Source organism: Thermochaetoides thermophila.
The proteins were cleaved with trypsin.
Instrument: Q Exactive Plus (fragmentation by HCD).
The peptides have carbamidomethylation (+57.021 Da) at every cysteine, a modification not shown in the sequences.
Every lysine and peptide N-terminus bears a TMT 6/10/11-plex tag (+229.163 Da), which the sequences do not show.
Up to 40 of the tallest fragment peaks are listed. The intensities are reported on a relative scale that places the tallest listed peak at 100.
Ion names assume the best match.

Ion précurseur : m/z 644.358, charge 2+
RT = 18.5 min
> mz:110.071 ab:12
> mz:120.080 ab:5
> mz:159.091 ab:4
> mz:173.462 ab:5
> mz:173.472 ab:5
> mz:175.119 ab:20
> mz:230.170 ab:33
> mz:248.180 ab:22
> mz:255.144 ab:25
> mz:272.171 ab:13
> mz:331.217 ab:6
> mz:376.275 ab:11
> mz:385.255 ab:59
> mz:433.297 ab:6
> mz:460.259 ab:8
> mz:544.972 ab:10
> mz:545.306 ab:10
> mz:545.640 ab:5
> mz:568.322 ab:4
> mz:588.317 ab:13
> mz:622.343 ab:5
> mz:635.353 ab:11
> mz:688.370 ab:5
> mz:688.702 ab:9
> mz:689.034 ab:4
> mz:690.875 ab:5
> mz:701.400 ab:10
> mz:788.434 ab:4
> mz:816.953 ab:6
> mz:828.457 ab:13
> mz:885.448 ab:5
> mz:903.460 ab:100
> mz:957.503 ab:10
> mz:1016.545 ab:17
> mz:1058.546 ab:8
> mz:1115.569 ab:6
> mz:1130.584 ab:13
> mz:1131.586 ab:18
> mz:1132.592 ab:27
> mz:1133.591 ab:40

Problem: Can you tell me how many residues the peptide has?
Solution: Peptide length = 10 residues.

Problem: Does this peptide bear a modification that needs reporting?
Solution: None to report.

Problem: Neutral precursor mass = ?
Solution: By the relation M = (m/z − 1.00728) × 2, M is 1286.701 Da.

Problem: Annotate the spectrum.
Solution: 175.119 (y1) | 230.170 (intact tag) | 255.144 (y2-NH3) | 272.171 (y2) | 331.217 (b1) | 385.255 (y3) | 460.259 (b2) | 588.317 (b4) | 635.353 (p-H2O++) | 701.400 (b5) | 788.434 (b6) | 828.457 (y8) | 885.448 (b7-H2O) | 903.460 (b7) | 957.503 (y9) | 1016.545 (b8)

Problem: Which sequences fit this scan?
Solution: TEGALSDLPR
Estimated probability: 99%

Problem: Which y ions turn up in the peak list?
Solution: y1, y2, y3, y8 and y9.